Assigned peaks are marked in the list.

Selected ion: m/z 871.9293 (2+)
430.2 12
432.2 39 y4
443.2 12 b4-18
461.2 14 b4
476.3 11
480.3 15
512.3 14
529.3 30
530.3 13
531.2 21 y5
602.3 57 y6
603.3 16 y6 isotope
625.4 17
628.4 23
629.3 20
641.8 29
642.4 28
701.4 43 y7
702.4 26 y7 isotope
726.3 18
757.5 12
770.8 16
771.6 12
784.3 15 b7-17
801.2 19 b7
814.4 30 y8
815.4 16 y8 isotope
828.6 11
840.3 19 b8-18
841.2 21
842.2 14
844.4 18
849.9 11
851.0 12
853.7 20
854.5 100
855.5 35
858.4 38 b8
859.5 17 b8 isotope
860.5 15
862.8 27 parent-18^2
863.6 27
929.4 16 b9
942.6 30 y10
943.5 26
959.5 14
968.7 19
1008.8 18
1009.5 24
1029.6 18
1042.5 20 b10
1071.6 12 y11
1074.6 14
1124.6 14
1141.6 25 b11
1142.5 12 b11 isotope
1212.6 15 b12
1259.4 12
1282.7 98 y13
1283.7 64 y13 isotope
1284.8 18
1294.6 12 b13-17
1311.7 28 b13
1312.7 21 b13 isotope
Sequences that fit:
1. TTEEPNEGAIVAVGEAR	almost certain
PTMs: none
Formula: C72H119N21O29
Monoisotopic mass: 1741.8483 Da
Precursor error: -2.4 ppm
Bond coverage: 9 of 16
From protein: Splicing factor 3A subunit 1 (CHLRE_06g307450v5, A0A2K3DRF1)
Position in protein: 2-18
Protein's organism: Chlamydomonas reinhardtii
Measured neutral mass: 1741.844 Da
Order taken from the database: T1-E4, P5-N6, G14-R17

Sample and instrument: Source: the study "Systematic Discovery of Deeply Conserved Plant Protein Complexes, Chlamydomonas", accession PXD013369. The biological material was derived from Chlamydomonas reinhardtii. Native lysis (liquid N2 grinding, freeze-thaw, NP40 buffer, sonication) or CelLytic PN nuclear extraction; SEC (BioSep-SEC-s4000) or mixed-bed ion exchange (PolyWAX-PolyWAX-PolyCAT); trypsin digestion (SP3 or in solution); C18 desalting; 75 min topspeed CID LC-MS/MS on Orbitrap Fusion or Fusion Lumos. Experimental condition: run type: fraction series; material: whole cells; fraction: 50. Digestion was done with trypsin. Note that fragmentation was by CID. The fragment scans are low resolution (about ±0.5 m/z).